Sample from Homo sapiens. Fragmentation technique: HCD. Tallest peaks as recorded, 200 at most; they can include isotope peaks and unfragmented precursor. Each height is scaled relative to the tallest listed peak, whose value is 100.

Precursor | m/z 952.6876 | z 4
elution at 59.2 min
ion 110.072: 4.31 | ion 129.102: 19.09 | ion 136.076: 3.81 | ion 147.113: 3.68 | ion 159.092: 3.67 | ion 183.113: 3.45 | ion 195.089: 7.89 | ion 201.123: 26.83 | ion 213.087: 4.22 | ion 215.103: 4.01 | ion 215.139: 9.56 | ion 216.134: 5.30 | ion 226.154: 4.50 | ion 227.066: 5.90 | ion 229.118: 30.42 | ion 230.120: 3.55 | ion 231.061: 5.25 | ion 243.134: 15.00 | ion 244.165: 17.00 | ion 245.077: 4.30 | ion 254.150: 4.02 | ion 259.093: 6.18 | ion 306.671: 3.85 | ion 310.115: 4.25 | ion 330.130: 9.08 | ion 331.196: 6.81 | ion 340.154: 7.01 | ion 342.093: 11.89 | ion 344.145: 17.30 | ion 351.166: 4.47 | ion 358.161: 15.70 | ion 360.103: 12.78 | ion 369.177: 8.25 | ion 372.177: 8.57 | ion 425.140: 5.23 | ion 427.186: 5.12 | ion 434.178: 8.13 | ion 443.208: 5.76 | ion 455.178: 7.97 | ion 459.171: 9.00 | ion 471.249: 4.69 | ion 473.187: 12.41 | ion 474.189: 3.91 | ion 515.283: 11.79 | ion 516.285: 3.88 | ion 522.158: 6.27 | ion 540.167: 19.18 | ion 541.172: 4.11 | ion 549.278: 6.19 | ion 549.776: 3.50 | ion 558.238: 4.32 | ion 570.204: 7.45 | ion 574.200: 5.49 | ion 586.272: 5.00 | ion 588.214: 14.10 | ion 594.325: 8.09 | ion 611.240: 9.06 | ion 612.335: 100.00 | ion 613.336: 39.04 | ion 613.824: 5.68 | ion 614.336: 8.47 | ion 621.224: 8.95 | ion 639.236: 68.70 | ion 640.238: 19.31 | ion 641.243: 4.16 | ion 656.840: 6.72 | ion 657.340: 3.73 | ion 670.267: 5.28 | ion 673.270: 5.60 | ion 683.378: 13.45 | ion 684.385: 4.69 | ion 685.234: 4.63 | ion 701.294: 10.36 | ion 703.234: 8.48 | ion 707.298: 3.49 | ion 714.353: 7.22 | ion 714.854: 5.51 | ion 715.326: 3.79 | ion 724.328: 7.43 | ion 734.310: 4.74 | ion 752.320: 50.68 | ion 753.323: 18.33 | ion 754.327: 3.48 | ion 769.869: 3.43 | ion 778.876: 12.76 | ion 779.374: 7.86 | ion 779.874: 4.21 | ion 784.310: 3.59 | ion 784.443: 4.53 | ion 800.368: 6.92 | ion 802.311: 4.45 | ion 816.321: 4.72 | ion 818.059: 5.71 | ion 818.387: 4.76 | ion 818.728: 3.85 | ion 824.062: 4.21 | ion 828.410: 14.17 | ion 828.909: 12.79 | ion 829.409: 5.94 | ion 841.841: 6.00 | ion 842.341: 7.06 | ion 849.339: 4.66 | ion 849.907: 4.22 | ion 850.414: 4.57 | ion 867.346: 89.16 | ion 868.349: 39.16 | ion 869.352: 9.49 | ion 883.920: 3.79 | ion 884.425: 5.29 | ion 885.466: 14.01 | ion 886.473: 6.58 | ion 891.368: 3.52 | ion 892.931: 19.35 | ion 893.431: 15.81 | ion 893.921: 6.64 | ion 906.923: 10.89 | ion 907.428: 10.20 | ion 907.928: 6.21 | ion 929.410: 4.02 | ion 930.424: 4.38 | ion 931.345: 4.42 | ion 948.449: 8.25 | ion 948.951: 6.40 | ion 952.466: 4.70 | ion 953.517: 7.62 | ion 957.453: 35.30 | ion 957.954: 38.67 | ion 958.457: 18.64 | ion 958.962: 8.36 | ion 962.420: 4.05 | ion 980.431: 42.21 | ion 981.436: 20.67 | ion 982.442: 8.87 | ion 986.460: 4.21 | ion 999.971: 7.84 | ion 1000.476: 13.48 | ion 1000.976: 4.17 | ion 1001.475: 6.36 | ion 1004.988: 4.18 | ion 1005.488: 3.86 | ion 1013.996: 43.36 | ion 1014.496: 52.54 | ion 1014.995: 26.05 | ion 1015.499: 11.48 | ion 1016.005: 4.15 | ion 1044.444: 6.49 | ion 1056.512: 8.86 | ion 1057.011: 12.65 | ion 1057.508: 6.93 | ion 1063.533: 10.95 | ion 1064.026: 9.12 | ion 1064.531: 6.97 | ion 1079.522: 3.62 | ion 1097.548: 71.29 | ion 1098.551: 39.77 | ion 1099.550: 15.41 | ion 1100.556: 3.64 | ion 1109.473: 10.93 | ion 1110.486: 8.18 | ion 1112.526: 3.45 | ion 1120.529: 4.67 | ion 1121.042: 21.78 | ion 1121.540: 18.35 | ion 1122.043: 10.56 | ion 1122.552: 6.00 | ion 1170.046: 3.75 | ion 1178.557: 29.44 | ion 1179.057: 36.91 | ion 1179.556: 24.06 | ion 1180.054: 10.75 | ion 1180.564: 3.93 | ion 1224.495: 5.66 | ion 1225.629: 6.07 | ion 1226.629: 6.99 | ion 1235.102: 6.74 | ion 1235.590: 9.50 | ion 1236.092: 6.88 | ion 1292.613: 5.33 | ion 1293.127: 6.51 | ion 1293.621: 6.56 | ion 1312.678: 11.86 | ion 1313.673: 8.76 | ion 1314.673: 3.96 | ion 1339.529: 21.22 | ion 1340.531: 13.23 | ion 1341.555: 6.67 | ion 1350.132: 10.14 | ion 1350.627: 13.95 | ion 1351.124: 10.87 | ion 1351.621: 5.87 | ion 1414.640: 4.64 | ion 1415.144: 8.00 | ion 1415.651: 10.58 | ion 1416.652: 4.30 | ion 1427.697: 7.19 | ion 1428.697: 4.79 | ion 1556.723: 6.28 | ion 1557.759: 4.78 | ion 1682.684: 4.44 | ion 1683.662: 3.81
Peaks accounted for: y1 = 147.113, y2 = 244.165, y3 = 331.196, y5 = 515.283, y6 = 612.335, y6²⁺ = 306.671, y7 = 683.378, y9 = 885.466, y11 = 1097.548, y11²⁺ = 549.278, y12 = 1225.629, y13 = 1312.678, y13²⁺ = 656.840, y14 = 1427.697, y14²⁺ = 714.353, y15²⁺ = 778.876, y16²⁺ = 828.410, y17²⁺ = 892.931, y18²⁺ = 957.453, y19²⁺ = 1013.996, y20²⁺ = 1063.533, y21²⁺ = 1121.042, y22²⁺ = 1178.557, y23²⁺ = 1235.102, y24²⁺ = 1292.613, y25²⁺ = 1350.132, y26²⁺ = 1414.640, b2 = 195.089, b3 = 310.115, b4 = 425.140, b5 = 540.167, b6 = 639.236, b7 = 752.320, b8 = 867.346, b8²⁺ = 434.178, b9 = 980.431, b10 = 1109.473, b11 = 1224.495, b12 = 1339.529, b12²⁺ = 670.267, b15 = 1682.684, b15²⁺ = 841.841, b16²⁺ = 891.368, y1-H2O = 129.102, y2-H2O = 226.154, y6-H2O = 594.325, y15-H2O²⁺ = 769.869, y17-H2O²⁺ = 883.920, y17-NH3²⁺ = 884.425, y18-H2O²⁺ = 948.449, y19-H2O²⁺ = 1004.988, y21-NH3²⁺ = 1112.526, y22-NH3²⁺ = 1170.046, b5-H2O = 522.158, b6-H2O = 621.224, b7-H2O = 734.310, b8-H2O = 849.339, b9-H2O = 962.420, a6 = 611.240, a7 = 724.328, internal ID-CO = 201.123, internal PD = 213.087, internal DV = 215.103, internal IE-CO = 215.139, internal SK = 216.134, internal ED-H2O = 227.066, internal ID = 229.118, internal DD = 231.061, internal IE = 243.134, internal ED = 245.077, internal EE = 259.093, internal DDV = 330.130, internal EDD-H2O = 342.093, internal DDL = 344.145, internal DIE = 358.161, internal EDD = 360.103, internal PPSS = 369.177, internal IEE = 372.177, internal DDLD = 459.171, internal IDIE = 471.249, internal DIED = 473.187, imm. H = 110.072, internal ID M+1 = 230.120, internal DIED M+1 = 474.189, y5 M+1 = 516.285, b5 M+1 = 541.172, y11²⁺ M+1 = 549.776, y6 M+1 = 613.336, y6 M+2 = 614.336, b6 M+1 = 640.238, b6 M+2 = 641.243, y13²⁺ M+1 = 657.340, y7 M+1 = 684.385, y14²⁺ M+1 = 714.854, b7 M+1 = 753.323, b7 M+2 = 754.327, y15²⁺ M+1 = 779.374, y15²⁺ M+2 = 779.874, y16²⁺ M+1 = 828.909, y16²⁺ M+2 = 829.409, b15²⁺ M+1 = 842.341, b8 M+1 = 868.349, b8 M+2 = 869.352, y9 M+1 = 886.473, y17²⁺ M+1 = 893.431, y18-H2O²⁺ M+1 = 948.951, y18²⁺ M+1 = 957.954, y18²⁺ M+2 = 958.457, y18²⁺ M+3 = 958.962, b9 M+1 = 981.436, b9 M+2 = 982.442, y19-H2O²⁺ M+1 = 1005.488, y19²⁺ M+1 = 1014.496, y19²⁺ M+2 = 1014.995, y19²⁺ M+3 = 1015.499, y20²⁺ M+1 = 1064.026, y20²⁺ M+2 = 1064.531, y11 M+1 = 1098.551, y11 M+2 = 1099.550, y11 M+3 = 1100.556, b10 M+1 = 1110.486, y21²⁺ M+1 = 1121.540, y21²⁺ M+2 = 1122.043, y21²⁺ M+3 = 1122.552, y22²⁺ M+1 = 1179.057, y22²⁺ M+2 = 1179.556, y22²⁺ M+3 = 1180.054, y12 M+1 = 1226.629, y13 M+1 = 1313.673, y13 M+2 = 1314.673, b12 M+1 = 1340.531, y25²⁺ M+1 = 1350.627, y25²⁺ M+2 = 1351.124, y25²⁺ M+3 = 1351.621, y26²⁺ M+1 = 1415.144, y26²⁺ M+2 = 1415.651, y14 M+1 = 1428.697
Peptide call: GHDDDVIDIEDDLDDVIEEVEDSKPDTTAPPSSPK
Confidence: strong
Elemental formula: C159H247N39O69; Monoisotopic mass: 3806.7018 Da; Matched intensity: 83%; Cleavages seen: 30 of 34; Protein's organism: Homo sapiens; Observed mass: 3806.721 Da; Order not shown by the fragments: G1-H2, P25-D26, P31-S32